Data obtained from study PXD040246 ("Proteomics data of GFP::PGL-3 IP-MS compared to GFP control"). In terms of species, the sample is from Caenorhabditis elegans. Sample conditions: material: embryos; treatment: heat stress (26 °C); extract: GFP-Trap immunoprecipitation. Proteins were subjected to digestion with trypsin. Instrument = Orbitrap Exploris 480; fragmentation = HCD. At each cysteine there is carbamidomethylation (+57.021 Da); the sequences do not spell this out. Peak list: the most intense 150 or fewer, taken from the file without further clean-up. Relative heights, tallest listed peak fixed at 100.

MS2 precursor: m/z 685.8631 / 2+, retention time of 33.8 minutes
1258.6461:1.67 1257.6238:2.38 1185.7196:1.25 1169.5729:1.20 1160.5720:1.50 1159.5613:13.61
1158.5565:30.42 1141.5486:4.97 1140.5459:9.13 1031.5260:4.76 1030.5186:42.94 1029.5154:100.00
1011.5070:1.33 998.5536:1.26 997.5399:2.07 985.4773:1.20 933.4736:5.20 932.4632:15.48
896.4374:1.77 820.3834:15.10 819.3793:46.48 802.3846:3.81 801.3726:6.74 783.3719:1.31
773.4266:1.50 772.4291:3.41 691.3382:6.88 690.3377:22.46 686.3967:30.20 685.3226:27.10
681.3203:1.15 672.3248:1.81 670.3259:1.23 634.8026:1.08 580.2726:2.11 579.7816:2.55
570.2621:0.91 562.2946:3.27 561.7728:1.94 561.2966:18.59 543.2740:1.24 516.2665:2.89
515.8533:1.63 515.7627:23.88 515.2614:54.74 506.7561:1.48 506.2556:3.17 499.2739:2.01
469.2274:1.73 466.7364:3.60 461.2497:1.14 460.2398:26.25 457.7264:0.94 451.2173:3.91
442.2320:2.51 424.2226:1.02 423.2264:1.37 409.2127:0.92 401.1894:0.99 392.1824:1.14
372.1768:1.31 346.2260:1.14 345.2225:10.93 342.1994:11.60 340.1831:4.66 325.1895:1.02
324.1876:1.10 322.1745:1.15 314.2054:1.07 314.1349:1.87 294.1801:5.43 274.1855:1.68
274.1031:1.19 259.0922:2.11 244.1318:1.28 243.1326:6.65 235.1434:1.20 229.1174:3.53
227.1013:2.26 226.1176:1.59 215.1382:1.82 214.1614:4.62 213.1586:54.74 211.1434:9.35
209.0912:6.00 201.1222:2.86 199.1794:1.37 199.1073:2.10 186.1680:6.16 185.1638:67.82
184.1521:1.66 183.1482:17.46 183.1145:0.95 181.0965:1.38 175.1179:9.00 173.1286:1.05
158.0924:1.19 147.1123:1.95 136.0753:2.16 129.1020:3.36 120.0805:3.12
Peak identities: 175.12 (y1), 274.19 (y2), 345.22 (y3), 561.30 (y5), 690.34 (y6), 819.38 (y7), 932.46 (y8), 466.74 (y8++), 1029.52 (y9), 515.26 (y9++), 1158.56 (y10), 579.78 (y10++), 1257.62 (y11), 213.16 (b2), 342.20 (b3), 158.09 (y1-NH3), 672.32 (y6-H2O), 801.37 (y7-H2O), 401.19 (y7-H2O++), 457.73 (y8-H2O++), 1011.51 (y9-H2O), 506.26 (y9-H2O++), 1140.55 (y10-H2O), 324.19 (b3-H2O), 185.16 (a2), 314.21 (a3), 183.15 (int PI-CO), 199.11 (int EP-CO), 201.12 (int VE-CO), 209.09 (int EP-H2O), 211.14 (int PI), 215.14 (int IE-CO), 227.10 (int EP), 229.12 (int VE), 243.13 (int IE), 259.09 (int EE), 322.17 (int EPI-H2O), 340.18 (int EPI), 372.18 (int IEE), 469.23 (int EPIE), 184.15 (int PI-CO 13C), 186.17 (a2 13C), 214.16 (b2 13C), 346.23 (y3 13C), 506.76 (y9-H2O++ 13C), 515.76 (y9++ 13C), 516.27 (y9++ 13C2), 562.29 (y5 13C), 691.34 (y6 13C), 820.38 (y7 13C), 933.47 (y8 13C), 1030.52 (y9 13C), 1031.53 (y9 13C2), 1141.55 (y10-H2O 13C), 1159.56 (y10 13C), 1160.57 (y10 13C2)
Shortlist:
1) LVEPIEETDAVR [firm]
Theoretical neutral mass: 1369.7089 Da
Error: +2.0 ppm
Bonds covered: 10 of 11
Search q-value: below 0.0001
Taxon: Caenorhabditis elegans
Measured neutral mass: 1369.712 Da